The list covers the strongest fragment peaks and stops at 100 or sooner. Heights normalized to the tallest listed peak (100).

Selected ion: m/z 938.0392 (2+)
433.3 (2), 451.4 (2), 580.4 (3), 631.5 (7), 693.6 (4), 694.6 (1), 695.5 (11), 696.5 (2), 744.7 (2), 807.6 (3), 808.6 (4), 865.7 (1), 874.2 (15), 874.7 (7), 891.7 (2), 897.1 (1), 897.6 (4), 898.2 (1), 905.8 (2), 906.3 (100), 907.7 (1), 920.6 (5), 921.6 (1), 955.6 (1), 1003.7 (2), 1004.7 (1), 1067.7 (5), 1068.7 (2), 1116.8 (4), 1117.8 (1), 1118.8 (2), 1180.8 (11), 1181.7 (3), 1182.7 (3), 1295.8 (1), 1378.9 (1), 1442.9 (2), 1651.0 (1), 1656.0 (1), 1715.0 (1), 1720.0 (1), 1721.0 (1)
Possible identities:
1) [+304.2071]-QFINLM[+15.9949]LPM[+15.9949]K[+304.2071]	firm, 99%
Modifications: a TMTpro tag on the N-terminus, oxidation on M6, oxidation on M9 and a TMTpro tag on K10
Calculated mass: 1874.0655 Da
Intensity explained: 24%
Bond coverage: 7 of 9
Protein's organism: Homo sapiens
Order not fixed by the main ion series: F2-I3, P8-M9
Fragment matches:
695.5,y3
1180.8,b7
920.6,b5
1067.7,b6
693.6,b3
808.6,y4
1181.7,b7 iso1
807.6,b4
433.3,b1
451.4,y1
696.5,y3 iso1
694.6,b3 iso1
921.6,b5 iso1

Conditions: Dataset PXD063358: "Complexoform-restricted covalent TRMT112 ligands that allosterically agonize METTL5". The sample was prepared from Homo sapiens. Recorded for this sample: strain: Ramos; material: cells; extract: streptavidin enrichment of probe-labelled proteins (protein-directed ABPP); method: TMT multiplex, MS3, Orbitrap; multiplexed conditions: DMSO or competitors FWG-1A, FWG-1B, FWG-2A, FWG-2B (50 µM, 3 h) followed by alkyne probes FWG-3A, FWG-3B, FWG-4A, FWG-4B (10 µM, 1 h); fraction: 02. Proteolytic enzyme: trypsin. Ions fragmented via CID. Expect fragment mass errors of up to 0.5 m/z.